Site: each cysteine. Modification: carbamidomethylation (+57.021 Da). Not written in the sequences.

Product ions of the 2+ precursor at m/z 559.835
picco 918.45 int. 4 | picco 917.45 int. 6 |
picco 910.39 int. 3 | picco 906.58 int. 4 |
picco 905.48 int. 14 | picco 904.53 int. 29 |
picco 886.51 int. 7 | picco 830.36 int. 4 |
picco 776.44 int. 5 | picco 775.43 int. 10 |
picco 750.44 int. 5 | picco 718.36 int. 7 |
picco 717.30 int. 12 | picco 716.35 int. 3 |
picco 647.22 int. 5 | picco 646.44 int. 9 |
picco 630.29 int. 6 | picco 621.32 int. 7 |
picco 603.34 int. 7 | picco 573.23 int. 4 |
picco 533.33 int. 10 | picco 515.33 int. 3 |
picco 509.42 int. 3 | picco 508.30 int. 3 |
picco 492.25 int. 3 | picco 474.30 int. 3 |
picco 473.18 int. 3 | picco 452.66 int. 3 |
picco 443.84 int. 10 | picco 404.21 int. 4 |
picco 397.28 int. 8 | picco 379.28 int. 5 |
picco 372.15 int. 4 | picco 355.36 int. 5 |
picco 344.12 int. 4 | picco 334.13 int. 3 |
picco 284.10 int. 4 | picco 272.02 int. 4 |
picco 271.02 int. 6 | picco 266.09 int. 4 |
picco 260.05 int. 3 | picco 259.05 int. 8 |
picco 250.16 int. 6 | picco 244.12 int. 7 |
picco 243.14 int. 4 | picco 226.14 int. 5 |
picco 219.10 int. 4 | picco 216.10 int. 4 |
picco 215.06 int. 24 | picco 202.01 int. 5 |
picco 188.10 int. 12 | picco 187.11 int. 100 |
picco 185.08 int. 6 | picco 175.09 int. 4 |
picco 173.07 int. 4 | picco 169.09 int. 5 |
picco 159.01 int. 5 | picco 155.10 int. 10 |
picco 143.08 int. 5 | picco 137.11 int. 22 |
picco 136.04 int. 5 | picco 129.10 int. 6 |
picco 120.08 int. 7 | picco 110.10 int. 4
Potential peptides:
#1 TLEEIK[Label:13C(6)15N(2)]LEK[Label:13C(6)15N(2)], 0.99
PTMs: a heavy SILAC label on K6 and a heavy SILAC label on K9 | Elemental formula: C37[13C]12H87N7[15N]4O17 | Theoretical neutral mass: 1117.6565 Da | From protein: Zinc finger CCCH domain-containing protein 11A (ZC3H11A, O75152) | Location: 473-481 | Organism: Homo sapiens
Peak labels:
| m/z | ion |
|---|---|
| 137.11 | y1-H2O |
| 155.10 | y1 |
| 187.11 | a2 |
| 215.06 | b2 |
| 266.09 | y2-H2O |
| 284.10 | y2 |
| 344.12 | b3 |
| 397.28 | y3 |
| 443.84 | y7-H2O 2+ |
| 473.18 | b4 |
| 515.33 | y4-H2O |
| 533.33 | y4 |
| 646.44 | y5 |
| 775.43 | y6 |
| 776.44 | y6 iso1 |
| 886.51 | y7-H2O |
| 904.53 | y7 |
| 905.48 | y7 iso1 |

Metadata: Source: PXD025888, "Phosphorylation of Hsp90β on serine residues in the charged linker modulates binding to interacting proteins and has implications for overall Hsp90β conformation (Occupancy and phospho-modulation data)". The sample material stems from Homo sapiens. The instrument used was Orbitrap Fusion. MS2 resolution: low (0.5 m/z tolerance).